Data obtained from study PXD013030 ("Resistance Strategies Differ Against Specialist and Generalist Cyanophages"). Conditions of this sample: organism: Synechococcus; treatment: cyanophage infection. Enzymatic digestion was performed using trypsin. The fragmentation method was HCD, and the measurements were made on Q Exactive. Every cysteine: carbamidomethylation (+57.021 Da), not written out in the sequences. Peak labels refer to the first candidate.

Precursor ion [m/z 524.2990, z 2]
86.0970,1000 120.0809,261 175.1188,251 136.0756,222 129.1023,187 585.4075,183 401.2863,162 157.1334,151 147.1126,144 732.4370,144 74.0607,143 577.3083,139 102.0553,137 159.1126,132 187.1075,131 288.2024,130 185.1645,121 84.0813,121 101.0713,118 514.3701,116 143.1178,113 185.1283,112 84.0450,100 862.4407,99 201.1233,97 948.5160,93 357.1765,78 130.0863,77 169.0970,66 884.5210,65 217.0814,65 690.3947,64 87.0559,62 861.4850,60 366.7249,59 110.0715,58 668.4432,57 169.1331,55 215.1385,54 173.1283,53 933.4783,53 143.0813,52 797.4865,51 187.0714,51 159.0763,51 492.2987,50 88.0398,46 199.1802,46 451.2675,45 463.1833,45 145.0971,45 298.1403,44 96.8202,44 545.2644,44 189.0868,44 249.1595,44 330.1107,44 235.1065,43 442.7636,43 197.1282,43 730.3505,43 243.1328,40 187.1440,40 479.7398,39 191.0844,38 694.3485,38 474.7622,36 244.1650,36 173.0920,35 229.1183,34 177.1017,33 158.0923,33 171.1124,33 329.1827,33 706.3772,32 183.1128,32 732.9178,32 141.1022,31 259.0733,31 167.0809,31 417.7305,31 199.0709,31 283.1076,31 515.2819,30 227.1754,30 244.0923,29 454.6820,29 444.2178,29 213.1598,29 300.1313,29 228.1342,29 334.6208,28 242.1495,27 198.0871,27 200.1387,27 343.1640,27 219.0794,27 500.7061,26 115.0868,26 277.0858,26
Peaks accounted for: 84.0450 is E-H2O immonium | 86.0970 is L/I immonium | 102.0553 is E immonium | 158.0923 is y1-NH3 | 159.1126 is a2 | 169.0970 is b2-H2O | 175.1188 is y1 | 187.1075 is b2 | 288.2024 is y2 | 298.1403 is b3-H2O | 366.7249 is y6++ | 401.2863 is y3 | 442.7636 is y8-CH4SO++ | 463.1833 is b4 | 474.7622 is y8++ | 492.2987 is p-CH4SO++ | 514.3701 is y4 | 585.4075 is y5 | 668.4432 is y6-CH4SO | 732.4370 is y6 | 797.4865 is y7-CH4SO | 861.4850 is y7 | 884.5210 is y8-CH4SO | 948.5160 is y8
Possible peptides:
1. VSEM(ox)ALLLR (99%)
Mods: oxidation on M4
Intensity explained: 42%
Bonds covered: 8 of 8
Neutral mass: 1046.583 Da
Probable second peptide in the scan: IAGDLPASFR/2 at m/z 523.78, with 185.1283 is b2 | 242.1495 is b3 | 357.1765 is b4 | 577.3083 is y5 | 690.3947 is y6 | 862.4407 is y8 | 933.4783 is y9